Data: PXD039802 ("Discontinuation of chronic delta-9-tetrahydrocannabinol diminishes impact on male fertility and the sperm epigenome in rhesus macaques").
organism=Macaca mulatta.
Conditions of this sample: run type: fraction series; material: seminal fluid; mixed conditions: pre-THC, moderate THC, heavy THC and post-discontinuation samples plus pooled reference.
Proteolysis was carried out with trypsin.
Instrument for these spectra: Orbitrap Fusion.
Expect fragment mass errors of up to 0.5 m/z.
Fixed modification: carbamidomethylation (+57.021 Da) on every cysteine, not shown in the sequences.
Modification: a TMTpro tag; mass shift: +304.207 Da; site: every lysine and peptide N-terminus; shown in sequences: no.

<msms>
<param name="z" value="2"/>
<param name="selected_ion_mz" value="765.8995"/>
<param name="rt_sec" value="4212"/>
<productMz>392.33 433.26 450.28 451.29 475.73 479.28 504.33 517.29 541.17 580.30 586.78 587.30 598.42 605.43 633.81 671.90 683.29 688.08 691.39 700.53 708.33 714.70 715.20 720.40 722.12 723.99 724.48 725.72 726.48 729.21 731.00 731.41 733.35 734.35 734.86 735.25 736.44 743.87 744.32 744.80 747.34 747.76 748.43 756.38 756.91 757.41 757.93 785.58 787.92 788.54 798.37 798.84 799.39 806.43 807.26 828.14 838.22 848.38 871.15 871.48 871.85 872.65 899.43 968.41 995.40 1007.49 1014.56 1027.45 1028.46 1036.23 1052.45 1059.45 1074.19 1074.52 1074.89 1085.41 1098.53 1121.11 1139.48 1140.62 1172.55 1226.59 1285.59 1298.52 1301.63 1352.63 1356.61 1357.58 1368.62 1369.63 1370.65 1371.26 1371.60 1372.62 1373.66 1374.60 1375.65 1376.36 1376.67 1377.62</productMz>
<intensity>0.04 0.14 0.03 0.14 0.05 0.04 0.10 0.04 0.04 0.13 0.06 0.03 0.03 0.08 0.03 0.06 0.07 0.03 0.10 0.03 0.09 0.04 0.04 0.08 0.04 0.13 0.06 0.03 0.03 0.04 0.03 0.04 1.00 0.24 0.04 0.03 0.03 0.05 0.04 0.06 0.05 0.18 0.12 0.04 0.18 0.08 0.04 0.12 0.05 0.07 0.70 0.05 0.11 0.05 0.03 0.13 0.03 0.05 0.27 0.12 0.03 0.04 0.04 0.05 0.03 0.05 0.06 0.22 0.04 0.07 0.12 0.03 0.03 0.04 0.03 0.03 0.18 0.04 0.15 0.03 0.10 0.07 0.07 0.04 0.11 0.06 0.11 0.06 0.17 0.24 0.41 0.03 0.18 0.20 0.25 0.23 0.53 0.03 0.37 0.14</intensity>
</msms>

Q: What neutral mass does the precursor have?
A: 1529.784 Da [(m/z − 1.00728) × 2].

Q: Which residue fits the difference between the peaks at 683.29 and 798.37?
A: Measured gap 115.08 versus residue mass 115.03: a match to aspartate (D).

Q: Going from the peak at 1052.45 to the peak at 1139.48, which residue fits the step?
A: Here the gap is 87.03, a match for serine (S) with its residue mass of 87.03.

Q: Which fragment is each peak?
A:
  733.35 y6
  848.38 y7
  995.40 y8
  1052.45 y9
  1139.48 y10
  392.33 b1
  479.28 b2
  683.29 b4
  798.37 b5
  899.43 b6
  1059.45 b7
  1172.55 b8
  1285.59 b9
  1356.61 b10
  451.29 a2
  756.91 p-18^2
  734.35 y6 M+1
  1140.62 y10 M+1
  1357.58 b10 M+1

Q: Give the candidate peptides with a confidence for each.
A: SSGFDTCLIAR [0.99]

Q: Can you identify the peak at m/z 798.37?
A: That's b5 at m/z 798.37, in other words the first 5 residues (SSGFD), charge 1+.

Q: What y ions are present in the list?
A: y6, y7, y8, y9 and y10.

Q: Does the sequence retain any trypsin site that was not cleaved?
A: There are none.

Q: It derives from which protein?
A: CD59 glycoprotein (C14H11orf91, A0A5F8AJX4), residues 111 to 121 (other genes whose proteins hold it: 1).